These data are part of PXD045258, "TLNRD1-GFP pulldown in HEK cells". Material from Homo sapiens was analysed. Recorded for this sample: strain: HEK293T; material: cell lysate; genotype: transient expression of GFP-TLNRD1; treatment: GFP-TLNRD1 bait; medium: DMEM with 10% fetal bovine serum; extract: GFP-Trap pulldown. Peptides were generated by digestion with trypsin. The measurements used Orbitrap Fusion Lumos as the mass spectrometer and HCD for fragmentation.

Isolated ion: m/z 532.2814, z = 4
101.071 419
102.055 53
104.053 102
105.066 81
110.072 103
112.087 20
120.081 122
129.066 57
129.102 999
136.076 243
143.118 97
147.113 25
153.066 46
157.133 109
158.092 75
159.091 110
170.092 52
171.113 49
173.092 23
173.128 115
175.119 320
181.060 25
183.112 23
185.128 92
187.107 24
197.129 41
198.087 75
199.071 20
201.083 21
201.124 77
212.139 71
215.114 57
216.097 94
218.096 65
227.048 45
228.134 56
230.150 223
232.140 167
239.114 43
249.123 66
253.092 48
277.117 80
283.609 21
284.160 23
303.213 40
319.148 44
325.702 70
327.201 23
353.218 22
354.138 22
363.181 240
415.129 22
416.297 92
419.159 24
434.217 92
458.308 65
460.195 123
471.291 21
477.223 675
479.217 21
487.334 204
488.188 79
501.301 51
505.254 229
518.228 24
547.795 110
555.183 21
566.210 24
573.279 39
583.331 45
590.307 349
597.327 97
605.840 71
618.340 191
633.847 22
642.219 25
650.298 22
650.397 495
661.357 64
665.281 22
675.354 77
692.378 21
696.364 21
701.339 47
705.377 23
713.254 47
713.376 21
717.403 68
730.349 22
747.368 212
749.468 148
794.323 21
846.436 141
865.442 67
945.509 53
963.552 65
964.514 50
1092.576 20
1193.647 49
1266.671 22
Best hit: TKGLS[Formyl]ILTHDVQSQLNMGR
Chance of being right: 0.40
Could also be: TKGLSILT[Formyl]HDVQSQLNMGR (0.35); [Formyl]-TKGLSILTHDVQSQLNMGR (0.05); another sequence or form (0.20)
Too few site-determining ions to place the modification firmly.
Precursor neutral mass: 2125.096 Da
Peak annotations under the best match: [(477.223, "y4"), (101.071, "immonium Q"), (590.307, "y5"), (175.119, "y1"), (363.181, "y3"), (230.150, "b2"), (232.140, "y2"), (460.195, "y4-NH3"), (547.795, "b10²⁺"), (110.072, "immonium H"), (104.053, "immonium M"), (597.327, "b11²⁺"), (158.092, "y1-NH3"), (212.139, "b2-H2O"), (661.357, "b12²⁺"), (215.114, "y2-NH3"), (1193.647, "b11"), (701.339, "y6-NH3"), (239.114, "y4²⁺"), (573.279, "y5-NH3"), (354.138, "THD internal"), (696.364, "b13-NH3²⁺"), (112.087, "immonium R-NH3")]